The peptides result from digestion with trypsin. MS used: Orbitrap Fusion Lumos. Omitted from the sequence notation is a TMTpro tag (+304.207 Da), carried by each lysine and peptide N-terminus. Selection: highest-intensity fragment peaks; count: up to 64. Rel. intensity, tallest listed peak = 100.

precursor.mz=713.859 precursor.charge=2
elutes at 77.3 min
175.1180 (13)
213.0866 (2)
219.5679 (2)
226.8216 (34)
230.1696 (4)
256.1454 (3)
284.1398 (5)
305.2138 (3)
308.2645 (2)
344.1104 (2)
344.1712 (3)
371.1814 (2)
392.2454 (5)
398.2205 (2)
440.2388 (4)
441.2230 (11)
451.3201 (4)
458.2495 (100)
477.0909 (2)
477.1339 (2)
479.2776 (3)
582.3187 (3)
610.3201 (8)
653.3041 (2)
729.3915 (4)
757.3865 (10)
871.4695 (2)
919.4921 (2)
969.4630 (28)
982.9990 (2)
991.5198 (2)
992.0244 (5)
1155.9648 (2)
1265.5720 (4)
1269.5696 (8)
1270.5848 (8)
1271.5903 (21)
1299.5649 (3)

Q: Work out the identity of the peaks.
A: 175.1180 -> y1, 458.2495 -> y3, 392.2454 -> b1, 479.2776 -> b2, 610.3201 -> b3, 757.3865 -> b4, 969.4630 -> b6, 344.1712 -> y2-NH3, 440.2388 -> y3-H2O, 441.2230 -> y3-NH3, 653.3041 -> y5-NH3, 582.3187 -> a3, 729.3915 -> a4, 213.0866 -> PD internal, 256.1454 -> PW-CO internal, 284.1398 -> PW internal, 305.2138 -> tag ion

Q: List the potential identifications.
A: SSMFPDPWR
Confidence: 99%
Close rivals: none in contention

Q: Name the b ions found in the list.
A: b1, b2, b3, b4 and b6.

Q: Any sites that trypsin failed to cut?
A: Zero missed sites.

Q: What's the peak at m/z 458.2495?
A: The identity of the m/z 458.2495 peak is y3: the last 3 residues (PWR), charge 1+.

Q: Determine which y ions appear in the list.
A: y1 and y3.